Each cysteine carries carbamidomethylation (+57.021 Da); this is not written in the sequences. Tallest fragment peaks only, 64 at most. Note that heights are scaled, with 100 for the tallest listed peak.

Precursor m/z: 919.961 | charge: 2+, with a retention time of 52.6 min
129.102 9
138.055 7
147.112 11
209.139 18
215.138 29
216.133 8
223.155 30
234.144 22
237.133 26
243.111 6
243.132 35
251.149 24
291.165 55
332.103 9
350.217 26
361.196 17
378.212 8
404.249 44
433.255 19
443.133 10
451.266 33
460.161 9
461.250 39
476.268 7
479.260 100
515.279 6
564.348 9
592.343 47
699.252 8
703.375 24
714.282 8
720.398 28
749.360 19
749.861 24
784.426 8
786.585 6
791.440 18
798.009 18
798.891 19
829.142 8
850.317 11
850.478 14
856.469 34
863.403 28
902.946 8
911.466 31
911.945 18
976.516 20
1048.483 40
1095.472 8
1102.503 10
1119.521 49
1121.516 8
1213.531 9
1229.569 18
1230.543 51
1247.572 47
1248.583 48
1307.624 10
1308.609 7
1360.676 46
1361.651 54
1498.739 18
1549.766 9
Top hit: EIVHIQAGQCGNQIGSK
Probability: 99%
Modifications: only the fixed ones
Formula: C76H127N25O26S
Explained intensity: 75%
Backbone bonds with an ion: 13 of 16
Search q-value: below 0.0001
Precursor neutral mass: 1837.907 Da
Order not fixed by the main ion series: E1-I2, G8-Q9, G11-N12
Assigned peaks:
129.102 9 y(1)-H2O
138.055 7 ?
147.112 11 y(1)
209.139 18 internal-VH-CO
215.138 29 a(2)
216.133 8 y(2)-H2O
223.155 30 internal-HI-CO
234.144 22 y(2)
237.133 26 internal-VH
243.111 6 ?
243.132 35 b(2)
251.149 24 internal-HI
291.165 55 y(3)
332.103 9 internal-CGN
350.217 26 internal-IVH
361.196 17 ?
378.212 8 ?
404.249 44 y(4)
433.255 19 ?
443.133 10 ?
451.266 33 a(4)
460.161 9 internal-QCGN
461.250 39 b(4)-H2O
476.268 7 ?
479.260 100 b(4)
515.279 6 y(5)-NH3
564.348 9 a(5)
592.343 47 b(5)
699.252 8 ?
703.375 24 y(7)
714.282 8 ?
720.398 28 b(6)
749.360 19 y(14)^2+
749.861 24 y(14)^2+ isotope
784.426 8 ?
786.585 6 ?
791.440 18 b(7)
798.009 18 ?
798.891 19 y(15)^2+
829.142 8 ?
850.317 11 ?
850.478 14 ?
856.469 34 ?
863.403 28 y(8)
902.946 8 ?
911.466 31 ?
911.945 18 ?
976.516 20 b(9)
1048.483 40 y(10)
1095.472 8 ?
1102.503 10 y(11)-NH3
1119.521 49 y(11)
1121.516 8 ?
1213.531 9 ?
1229.569 18 y(12)-H2O
1230.543 51 y(12)-NH3
1247.572 47 y(12)
1248.583 48 y(12) isotope
1307.624 10 b(12)
1308.609 7 ?
1360.676 46 y(13)
1361.651 54 ?
1498.739 18 ?
1549.766 9 ?

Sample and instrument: Origin (species): Mytilus edulis. The digest was prepared with trypsin. These spectra were measured on Q Exactive.